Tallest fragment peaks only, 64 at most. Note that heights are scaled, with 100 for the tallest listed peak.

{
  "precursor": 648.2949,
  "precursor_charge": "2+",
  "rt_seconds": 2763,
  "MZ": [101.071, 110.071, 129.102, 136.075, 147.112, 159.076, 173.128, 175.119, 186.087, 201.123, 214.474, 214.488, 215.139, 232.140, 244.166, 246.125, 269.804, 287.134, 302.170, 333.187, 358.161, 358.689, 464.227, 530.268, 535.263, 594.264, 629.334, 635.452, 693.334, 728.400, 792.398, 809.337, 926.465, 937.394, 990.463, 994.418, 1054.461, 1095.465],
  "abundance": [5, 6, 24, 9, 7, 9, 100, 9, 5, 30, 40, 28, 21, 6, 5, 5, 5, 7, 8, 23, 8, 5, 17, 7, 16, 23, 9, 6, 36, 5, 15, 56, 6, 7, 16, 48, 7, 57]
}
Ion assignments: {"101.07": "immonium Q", "159.08": "int TG", "173.13": "a2", "175.12": "y1", "186.09": "int GQ", "201.12": "b2", "215.14": "int IT", "287.13": "int TGQ", "302.17": "b3", "333.19": "y3", "464.23": "y4", "535.26": "y5", "809.34": "y7", "937.39": "y8", "994.42": "y9", "1095.47": "y10"}
Leading candidate: SITGQC(cam)NAMGTR, 99%
Modified residues: carbamidomethylation on C6 | Formula: C49H86N18O19S2 | Mass error: -0.4 ppm | Matched intensity: 60% | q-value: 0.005 | Measured neutral mass: 1294.575 Da | Specificity: one end was not made by the enzyme | Order not fixed by the main ion series: S1-I2, C6-N7, G10-T11

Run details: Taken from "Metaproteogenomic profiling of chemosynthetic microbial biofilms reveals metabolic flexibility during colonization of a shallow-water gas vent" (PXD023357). Sample conditions: organism: microbial mat metagenome (Epsilon- and Gammaproteobacteria); material: filamentous microbial biofilm; setting: shallow-water marine gas vent, about 3 m depth; extract: total protein, Laemmli buffer and urea, in-gel trypsin digest; method: label-free nanoLC-MS/MS, C18, Q Exactive HF, data-dependent acquisition. Protease used: trypsin.